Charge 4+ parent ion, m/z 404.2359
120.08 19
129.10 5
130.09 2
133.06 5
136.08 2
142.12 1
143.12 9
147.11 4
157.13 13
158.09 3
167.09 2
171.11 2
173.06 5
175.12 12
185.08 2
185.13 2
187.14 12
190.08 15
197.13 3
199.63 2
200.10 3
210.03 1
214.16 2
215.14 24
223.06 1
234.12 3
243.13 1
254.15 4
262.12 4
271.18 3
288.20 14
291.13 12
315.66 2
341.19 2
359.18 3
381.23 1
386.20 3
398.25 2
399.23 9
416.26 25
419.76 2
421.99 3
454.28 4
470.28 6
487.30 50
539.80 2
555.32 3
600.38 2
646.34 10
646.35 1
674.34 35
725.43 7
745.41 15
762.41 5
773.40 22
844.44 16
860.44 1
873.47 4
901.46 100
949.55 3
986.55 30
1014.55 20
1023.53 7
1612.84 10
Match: (+57.02)-ALHGTHVAGIIAQIR [0.55]; ALHGTH(+57.02)VAGIIAQIR [0.10]; ALH(+57.02)GTHVAGIIAQIR [0.10]
Matched peaks (best match): 143.12 [int VA-CO], 157.13 [int IA-CO], 158.09 [y1-NH3], 171.11 [int VA], 175.12 [y1], 185.13 [int IA], 200.10 [int AQ], 214.16 [a2], 271.18 [y2-NH3], 288.20 [y2], 398.25 [y3-H2O], 399.23 [y3-NH3], 416.26 [y3], 470.28 [y4-NH3], 487.30 [y4], 600.38 [y5], 646.34 [a6], 674.34 [b6], 745.41 [a7], 773.40 [b7], 844.44 [b8], 873.47 [a9], 901.46 [b9], 986.55 [a10], 1014.55 [b10]

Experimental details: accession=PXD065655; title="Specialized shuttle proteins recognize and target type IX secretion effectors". Source species: Flavobacterium johnsoniae. Sample details: strain: CJ1827 (streptomycin-resistant derivative of ATCC 17061); material: cell lysate; medium: Casitone Yeast Extract (CYE); extract: anti-GFP co-immunoprecipitation after DSSO cross-linking. The digest was prepared with trypsin. Instrument: Q Exactive Plus. Fragment peaks have been charge-reduced to 1+ wherever their charge could be determined.